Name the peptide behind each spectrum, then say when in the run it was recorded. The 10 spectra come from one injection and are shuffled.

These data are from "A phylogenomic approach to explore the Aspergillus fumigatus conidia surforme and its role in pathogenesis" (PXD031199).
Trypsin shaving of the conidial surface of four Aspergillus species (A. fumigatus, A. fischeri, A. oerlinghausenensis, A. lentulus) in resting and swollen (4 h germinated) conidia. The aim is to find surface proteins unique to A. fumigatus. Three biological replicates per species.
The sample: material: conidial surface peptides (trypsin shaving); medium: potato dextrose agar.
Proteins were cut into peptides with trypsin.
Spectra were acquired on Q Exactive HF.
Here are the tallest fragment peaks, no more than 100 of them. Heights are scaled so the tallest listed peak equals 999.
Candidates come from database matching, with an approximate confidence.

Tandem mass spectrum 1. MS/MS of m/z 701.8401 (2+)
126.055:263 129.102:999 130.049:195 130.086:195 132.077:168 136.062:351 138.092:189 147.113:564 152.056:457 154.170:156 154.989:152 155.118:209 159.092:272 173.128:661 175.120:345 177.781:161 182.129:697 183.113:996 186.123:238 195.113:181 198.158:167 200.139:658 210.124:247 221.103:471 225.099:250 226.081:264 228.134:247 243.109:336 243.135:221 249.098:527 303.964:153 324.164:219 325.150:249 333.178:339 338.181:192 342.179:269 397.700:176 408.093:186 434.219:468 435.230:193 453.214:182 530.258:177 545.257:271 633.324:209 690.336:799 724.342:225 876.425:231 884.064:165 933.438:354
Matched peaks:
| m/z | ion |
|---|---|
| 147.113 | y1 +K |
| 333.178 | y3 +GE |
| 434.219 | y4 +T |
| 633.324 | y6 +AQ |
| 690.336 | y7 +G |
| 876.425 | y8 +W |
| 933.438 | y9 +G |
| 228.134 | b2 +QV |
| 342.179 | b3 +N |
| 129.102 | y1-H2O |
| 130.086 | y1-NH3 |
| 545.257 | y5-NH3 |
| 210.124 | b2-H2O |
| 324.164 | b3-H2O |
| 325.150 | b3-NH3 |
| 453.214 | b4-NH3 |
| 200.139 | a2 |
| 159.092 | immonium W |
Possible identities:
1. QVNQGWGAQTGEK (0.99)
RT: 30.1 min

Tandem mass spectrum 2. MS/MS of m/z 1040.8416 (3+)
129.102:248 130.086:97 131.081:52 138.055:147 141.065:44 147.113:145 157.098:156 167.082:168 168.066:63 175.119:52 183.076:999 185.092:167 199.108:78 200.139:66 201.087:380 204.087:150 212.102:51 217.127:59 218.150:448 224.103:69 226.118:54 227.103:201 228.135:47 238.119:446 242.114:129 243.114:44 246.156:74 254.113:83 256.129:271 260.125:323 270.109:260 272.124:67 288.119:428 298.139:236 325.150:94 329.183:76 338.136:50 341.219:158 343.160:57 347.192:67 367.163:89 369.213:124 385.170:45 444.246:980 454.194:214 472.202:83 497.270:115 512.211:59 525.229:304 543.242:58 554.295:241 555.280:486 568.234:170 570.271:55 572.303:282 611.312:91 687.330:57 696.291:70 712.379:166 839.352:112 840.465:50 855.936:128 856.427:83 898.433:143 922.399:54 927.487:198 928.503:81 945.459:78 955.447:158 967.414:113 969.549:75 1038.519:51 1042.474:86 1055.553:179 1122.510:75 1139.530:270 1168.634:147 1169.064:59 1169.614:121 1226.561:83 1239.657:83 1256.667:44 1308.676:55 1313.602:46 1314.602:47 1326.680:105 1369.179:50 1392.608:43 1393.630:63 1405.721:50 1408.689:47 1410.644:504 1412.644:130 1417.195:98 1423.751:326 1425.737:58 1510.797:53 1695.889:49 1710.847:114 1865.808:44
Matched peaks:
| m/z | ion |
|---|---|
| 147.113 | y1 +K |
| 218.150 | y2 +A |
| 347.192 | y3 +E |
| 444.246 | y4 +P |
| 572.303 | y5 +Q |
| 687.330 | y6 +D |
| 898.433 | y8 +PN |
| 955.447 | y9 +G |
| 1042.474 | y10 +S |
| 1139.530 | y11 +P |
| 570.271 | y11++ |
| 1226.561 | y12 +S |
| 1313.602 | y13 +S |
| 1410.644 | y14 +P |
| 1169.064 | y22++ |
| 1417.195 | y27++ |
| 201.087 | b2 +(ac)-SA |
| 288.119 | b3 +S |
| 385.170 | b4 +P |
| 472.202 | b5 +S |
| 543.242 | b6 +A |
| 1256.667 | b12 |
| 1710.847 | b16 |
| 855.936 | b16++ |
| 129.102 | y1-H2O |
| 130.086 | y1-NH3 |
| 200.139 | y2-H2O |
| 329.183 | y3-H2O |
| 554.295 | y5-H2O |
| 555.280 | y5-NH3 |
| 1122.510 | y11-NH3 |
| 1393.630 | y14-NH3 |
| 1408.689 | y27-NH3++ |
| 183.076 | b2-H2O |
| 270.109 | b3-H2O |
| 367.163 | b4-H2O |
| 454.194 | b5-H2O |
| 525.229 | b6-H2O |
| 260.125 | a3 |
| 157.098 | int. SP-CO |
| 167.082 | int. SP-H2O |
| 185.092 | int. SP |
| 199.108 | int. PE-CO |
| 212.102 | int. PN |
| 224.103 | int. PSG-H2O |
| 226.118 | int. QP |
| 227.103 | int. PE |
| 238.119 | int. ASP-H2O |
| 242.114 | int. PSG |
| 254.113 | int. SPS-H2O |
| 256.129 | int. ASP |
| 272.124 | int. SPS |
| 298.139 | int. PEA |
| 343.160 | int. ASPS |
| 369.213 | int. PSAL |
| 497.270 | int. PSALQ |
| 568.234 | int. PSGPND |
| 1314.602 | y13 M+1 |
Possible identities:
1. (ac)-SASPSALQSTKRPLEDPSSPSGPNDQPEAK (0.99)
RT: 42.0 min

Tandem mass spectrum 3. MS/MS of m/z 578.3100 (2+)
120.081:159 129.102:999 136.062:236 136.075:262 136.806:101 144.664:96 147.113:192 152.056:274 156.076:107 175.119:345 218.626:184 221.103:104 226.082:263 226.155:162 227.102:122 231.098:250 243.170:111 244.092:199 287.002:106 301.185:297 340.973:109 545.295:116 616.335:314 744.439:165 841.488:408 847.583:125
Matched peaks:
| m/z | ion |
|---|---|
| 175.119 | y1 +R |
| 545.295 | y4 +EQI |
| 616.335 | y5 +A |
| 744.439 | y6 +K |
| 841.488 | y7 +P |
| 244.092 | b2 +EN |
| 226.082 | b2-H2O |
Possible identities:
1. ENAPKAEQIR (0.99)
RT: 22.8 min

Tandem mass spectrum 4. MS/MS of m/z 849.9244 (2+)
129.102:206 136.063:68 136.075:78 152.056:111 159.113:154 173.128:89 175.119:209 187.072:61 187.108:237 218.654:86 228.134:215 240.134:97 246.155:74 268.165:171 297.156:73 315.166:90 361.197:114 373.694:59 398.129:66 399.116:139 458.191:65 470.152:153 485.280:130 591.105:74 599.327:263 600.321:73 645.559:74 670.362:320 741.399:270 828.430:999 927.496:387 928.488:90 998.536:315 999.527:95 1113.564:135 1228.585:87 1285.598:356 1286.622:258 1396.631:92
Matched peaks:
| m/z | ion |
|---|---|
| 175.119 | y1 +R |
| 246.155 | y2 +A |
| 485.280 | y5 +PAA |
| 599.327 | y7 +GG |
| 670.362 | y8 +A |
| 741.399 | y9 +A |
| 828.430 | y10 +S |
| 927.496 | y11 +V |
| 998.536 | y12 +A |
| 1113.564 | y13 +D |
| 1228.585 | y14 +D |
| 1285.598 | y15 +G |
| 187.108 | b2 +VS |
| 1396.631 | y16-NH3 |
| 268.165 | b3-H2O |
| 159.113 | a2 |
| 187.072 | int. DA |
| 228.134 | int. VQ |
| 240.134 | int. PAA |
| 297.156 | int. GPAA |
| 315.166 | int. SVQ |
Possible identities:
1. VSVQGDDAVSAAGGPAAAR (0.99)
RT: 35.8 min

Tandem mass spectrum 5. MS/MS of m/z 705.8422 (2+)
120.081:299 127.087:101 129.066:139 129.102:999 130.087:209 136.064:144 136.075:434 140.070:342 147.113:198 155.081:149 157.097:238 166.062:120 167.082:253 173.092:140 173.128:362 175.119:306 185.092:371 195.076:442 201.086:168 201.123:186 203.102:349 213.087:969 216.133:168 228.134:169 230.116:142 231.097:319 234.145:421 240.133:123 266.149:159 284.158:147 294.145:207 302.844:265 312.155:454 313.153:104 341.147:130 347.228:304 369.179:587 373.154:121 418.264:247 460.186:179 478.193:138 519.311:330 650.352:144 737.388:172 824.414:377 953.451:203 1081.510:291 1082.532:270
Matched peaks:
| m/z | ion |
|---|---|
| 147.113 | y1 +K |
| 234.145 | y2 +S |
| 347.228 | y3 +L |
| 418.264 | y4 +A |
| 519.311 | y5 +T |
| 650.352 | y6 +M |
| 737.388 | y7 +S |
| 824.414 | y8 +S |
| 953.451 | y9 +E |
| 1081.510 | y11 +GA |
| 231.097 | b2 +ET |
| 129.102 | y1-H2O |
| 130.087 | y1-NH3 |
| 216.133 | y2-H2O |
| 213.087 | b2-H2O |
| 312.155 | b3-H2O |
| 369.179 | b4-H2O |
| 203.102 | a2 |
| 129.066 | int. GA |
| 155.081 | int. TA-H2O |
| 157.097 | int. VG |
| 173.092 | int. TA |
| 173.128 | int. TV-CO |
| 201.086 | int. AE |
| 201.123 | int. TV |
| 228.134 | int. VGA |
Possible identities:
1. ETVGAESSMTALSK (0.99)
RT: 39.5 min

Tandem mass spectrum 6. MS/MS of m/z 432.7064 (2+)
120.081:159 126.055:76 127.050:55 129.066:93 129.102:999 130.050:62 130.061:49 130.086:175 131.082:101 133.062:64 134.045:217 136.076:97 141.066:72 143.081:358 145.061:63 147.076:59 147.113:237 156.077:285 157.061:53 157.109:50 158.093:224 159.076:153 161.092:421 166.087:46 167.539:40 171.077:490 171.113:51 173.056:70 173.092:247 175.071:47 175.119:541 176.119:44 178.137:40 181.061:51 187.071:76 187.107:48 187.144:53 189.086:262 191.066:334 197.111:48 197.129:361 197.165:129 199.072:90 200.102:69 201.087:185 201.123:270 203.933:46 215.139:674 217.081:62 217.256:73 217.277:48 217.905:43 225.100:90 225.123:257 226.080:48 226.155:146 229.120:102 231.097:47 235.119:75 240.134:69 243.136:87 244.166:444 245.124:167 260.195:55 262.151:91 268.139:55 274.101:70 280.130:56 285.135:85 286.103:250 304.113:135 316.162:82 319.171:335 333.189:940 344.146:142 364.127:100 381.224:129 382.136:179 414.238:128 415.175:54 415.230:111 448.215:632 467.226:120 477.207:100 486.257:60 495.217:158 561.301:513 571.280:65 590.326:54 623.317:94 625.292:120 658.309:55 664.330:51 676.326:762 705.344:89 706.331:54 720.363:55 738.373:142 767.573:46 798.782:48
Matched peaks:
| m/z | ion |
|---|---|
| 175.119 | y1 +R |
| 262.151 | y2 +S |
| 333.189 | y3 +A |
| 448.215 | y4 +D |
| 561.301 | y5 +L |
| 676.326 | y6 +D |
| 189.086 | b2 +ST |
| 304.113 | b3 +D |
| 157.109 | y1-H2O |
| 158.093 | y1-NH3 |
| 245.124 | y2-NH3 |
| 316.162 | y3-NH3 |
| 658.309 | y6-H2O |
| 171.077 | b2-H2O |
| 286.103 | b3-H2O |
| 161.092 | a2 |
| 274.101 | int. DAS |
| 344.146 | int. DLD |
Possible identities:
1. STDLDASR (0.99)
RT: 21.9 min

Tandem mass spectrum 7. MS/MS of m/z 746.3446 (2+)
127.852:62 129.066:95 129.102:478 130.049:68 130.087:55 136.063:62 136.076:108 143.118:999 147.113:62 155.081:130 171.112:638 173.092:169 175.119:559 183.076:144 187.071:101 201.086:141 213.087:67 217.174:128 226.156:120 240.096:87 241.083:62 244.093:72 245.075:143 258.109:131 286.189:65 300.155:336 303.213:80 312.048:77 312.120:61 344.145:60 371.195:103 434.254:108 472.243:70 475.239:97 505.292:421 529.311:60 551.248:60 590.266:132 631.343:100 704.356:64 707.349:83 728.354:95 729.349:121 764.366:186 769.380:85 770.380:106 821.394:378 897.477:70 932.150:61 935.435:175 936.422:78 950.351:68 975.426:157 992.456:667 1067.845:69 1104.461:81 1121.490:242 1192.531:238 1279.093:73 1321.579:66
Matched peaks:
| m/z | ion |
|---|---|
| 175.119 | y1 +R |
| 303.213 | y2 +K |
| 434.254 | y3 +M |
| 505.292 | y4 +A |
| 707.349 | y6 +SD |
| 764.366 | y7 +G |
| 821.394 | y8 +G |
| 935.435 | y9 +N |
| 992.456 | y10 +G |
| 1121.490 | y11 +E |
| 1192.531 | y12 +A |
| 1321.579 | y13 +E |
| 171.112 | b2 +GI |
| 300.155 | b3 +E |
| 371.195 | b4 +A |
| 286.189 | y2-NH3 |
| 975.426 | y10-NH3 |
| 1104.461 | y11-NH3 |
| 143.118 | a2 |
| 173.092 | int. EA-CO |
| 183.076 | int. EA-H2O |
| 187.071 | int. EG |
| 201.086 | int. EA |
| 240.096 | int. AEG-H2O |
| 258.109 | int. AEG |
Possible identities:
1. GIEAEGNGGSDAMKR (0.99)
RT: 24.4 min

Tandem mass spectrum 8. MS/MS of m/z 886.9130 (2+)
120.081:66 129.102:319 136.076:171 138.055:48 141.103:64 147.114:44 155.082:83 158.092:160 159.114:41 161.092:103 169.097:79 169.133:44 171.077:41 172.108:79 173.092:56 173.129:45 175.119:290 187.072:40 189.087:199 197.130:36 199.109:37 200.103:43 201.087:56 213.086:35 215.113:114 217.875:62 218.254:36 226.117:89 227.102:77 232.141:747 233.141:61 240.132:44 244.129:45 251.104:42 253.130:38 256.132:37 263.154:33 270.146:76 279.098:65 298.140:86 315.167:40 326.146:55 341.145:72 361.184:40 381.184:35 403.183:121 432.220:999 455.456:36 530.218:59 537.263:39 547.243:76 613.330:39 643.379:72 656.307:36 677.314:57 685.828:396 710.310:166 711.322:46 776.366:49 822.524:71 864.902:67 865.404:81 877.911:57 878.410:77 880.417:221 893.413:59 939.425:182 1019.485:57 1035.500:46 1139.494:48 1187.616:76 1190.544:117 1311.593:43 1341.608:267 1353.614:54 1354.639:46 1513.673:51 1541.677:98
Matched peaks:
| m/z | ion |
|---|---|
| 175.119 | y1 +R |
| 232.141 | y2 +G |
| 361.184 | y3 +E |
| 432.220 | y4 +A |
| 547.243 | y5 +D |
| 710.310 | y6 +Y |
| 880.417 | y8 +GI |
| 685.828 | y12++ |
| 189.087 | b2 +TS |
| 403.183 | b4 +VD |
| 893.413 | b8 |
| 1341.608 | b12 |
| 1541.677 | b14 +AE |
| 158.092 | y1-NH3 |
| 215.113 | y2-NH3 |
| 530.218 | y5-NH3 |
| 1019.485 | y9-NH3 |
| 1353.614 | y12-NH3 |
| 677.314 | y12-NH3++ |
| 171.077 | b2-H2O |
| 270.146 | b3-H2O |
| 161.092 | a2 |
| 877.911 | parent-H2O++ |
| 173.092 | int. AE-CO |
| 187.072 | int. DA |
| 201.087 | int. AE |
| 251.104 | int. DY-CO |
| 279.098 | int. DY |
| 136.076 | immonium Y |
| 878.410 | parent-H2O++ M+1 |
Possible identities:
1. TSVDYGNRGIYDAEGR (0.99)
RT: 38.1 min

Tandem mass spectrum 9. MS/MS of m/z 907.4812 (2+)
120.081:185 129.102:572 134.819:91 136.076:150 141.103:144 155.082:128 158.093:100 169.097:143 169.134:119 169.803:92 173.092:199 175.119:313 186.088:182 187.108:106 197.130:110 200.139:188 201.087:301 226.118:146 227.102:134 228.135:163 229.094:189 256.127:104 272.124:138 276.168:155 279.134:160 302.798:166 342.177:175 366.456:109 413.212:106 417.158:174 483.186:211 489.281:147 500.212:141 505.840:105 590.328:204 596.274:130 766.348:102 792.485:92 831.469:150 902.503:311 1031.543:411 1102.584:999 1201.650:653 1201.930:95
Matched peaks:
| m/z | ion |
|---|---|
| 175.119 | y1 +R |
| 276.168 | y2 +T |
| 489.281 | y4 +NV |
| 590.328 | y5 +T |
| 831.469 | y7 +QL |
| 902.503 | y8 +A |
| 1031.543 | y9 +E |
| 1102.584 | y10 +A |
| 1201.650 | y11 +V |
| 201.087 | b2 +AE |
| 272.124 | b3 +A |
| 500.212 | b5 +NN |
| 158.093 | y1-NH3 |
| 483.186 | b5-NH3 |
| 596.274 | b6-NH3 |
| 173.092 | a2 |
| 186.088 | int. AN |
| 200.139 | int. NL-CO |
| 228.135 | int. NL |
| 229.094 | int. NN |
| 342.177 | int. NNL |
| 413.212 | int. ANNL |
Possible identities:
1. AEANNLVAEAQLTNVTR (0.90)
RT: 49.4 min

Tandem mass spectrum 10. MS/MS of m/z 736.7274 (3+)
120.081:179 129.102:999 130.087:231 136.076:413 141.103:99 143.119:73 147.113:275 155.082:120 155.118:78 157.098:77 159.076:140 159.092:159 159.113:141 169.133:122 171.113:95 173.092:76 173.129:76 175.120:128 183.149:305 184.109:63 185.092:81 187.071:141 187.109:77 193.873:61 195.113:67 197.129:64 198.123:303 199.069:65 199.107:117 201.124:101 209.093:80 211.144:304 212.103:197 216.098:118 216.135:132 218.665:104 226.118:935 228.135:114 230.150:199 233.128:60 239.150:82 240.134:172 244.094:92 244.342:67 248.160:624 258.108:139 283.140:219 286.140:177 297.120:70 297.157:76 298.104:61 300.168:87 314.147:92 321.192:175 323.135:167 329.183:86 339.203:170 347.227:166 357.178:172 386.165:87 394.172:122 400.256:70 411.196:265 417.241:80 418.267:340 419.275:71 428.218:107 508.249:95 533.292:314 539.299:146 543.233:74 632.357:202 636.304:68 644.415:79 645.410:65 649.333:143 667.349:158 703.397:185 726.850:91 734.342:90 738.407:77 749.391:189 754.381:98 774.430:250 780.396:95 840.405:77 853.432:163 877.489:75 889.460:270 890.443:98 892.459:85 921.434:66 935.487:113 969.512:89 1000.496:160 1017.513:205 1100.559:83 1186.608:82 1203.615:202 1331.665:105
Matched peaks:
| m/z | ion |
|---|---|
| 147.113 | y1 +K |
| 248.160 | y2 +T |
| 347.227 | y3 +V |
| 418.267 | y4 +A |
| 533.292 | y5 +D |
| 632.357 | y6 +V |
| 703.397 | y7 +A |
| 774.430 | y8 +A |
| 889.460 | y9 +D |
| 1017.513 | y10 +Q |
| 1203.615 | y12 +SV |
| 1331.665 | y13 +Q |
| 935.487 | y18++ |
| 211.144 | b2 +LP |
| 339.203 | b3 +Q |
| 749.391 | b7 |
| 877.489 | b8 +K |
| 129.102 | y1-H2O |
| 130.087 | y1-NH3 |
| 230.150 | y2-H2O |
| 400.256 | y4-H2O |
| 201.124 | y4-NH3++ |
| 1000.496 | y10-NH3 |
| 1186.608 | y12-NH3 |
| 321.192 | b3-H2O |
| 780.396 | b15-NH3++ |
| 183.149 | a2 |
| 258.108 | int. DAA |
| 283.140 | int. PNA |
| 286.140 | int. AVD |
| 314.147 | int. NAQ |
| 357.178 | int. DAAV |
| 386.165 | int. QDAA |
| 411.196 | int. QPNA |
| 508.249 | int. PQPNA |
| 636.304 | int. PQPNAQ |
| 667.349 | int. PNAQKQ |
Possible identities:
1. LPQPNAQKQSVQDAAVDAVTK (0.99)
RT: 42.2 min